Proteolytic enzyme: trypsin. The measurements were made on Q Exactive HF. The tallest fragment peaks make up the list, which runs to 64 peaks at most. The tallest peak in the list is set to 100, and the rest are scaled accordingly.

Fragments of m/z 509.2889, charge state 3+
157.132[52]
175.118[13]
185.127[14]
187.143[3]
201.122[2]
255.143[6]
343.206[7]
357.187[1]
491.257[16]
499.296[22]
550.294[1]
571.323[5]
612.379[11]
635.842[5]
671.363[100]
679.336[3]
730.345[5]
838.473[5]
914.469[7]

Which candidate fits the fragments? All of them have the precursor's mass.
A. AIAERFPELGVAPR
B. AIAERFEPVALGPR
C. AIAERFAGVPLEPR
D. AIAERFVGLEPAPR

Selected: A, AIAERFPELGVAPR. Matched fragment ions of the b and y series: 10 for A, 8 for B, 6 for C and 7 for D.

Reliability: very high, 99%
Annotated peaks: 157.132: a2; 175.118: y1; 185.127: b2; 255.143: y2-NH3; 343.206: y3; 357.187: AER internal; 499.296: y5; 571.323: y10++; 612.379: y6; 635.842: y11++; 671.363: y12++; 838.473: y8; 914.469: b8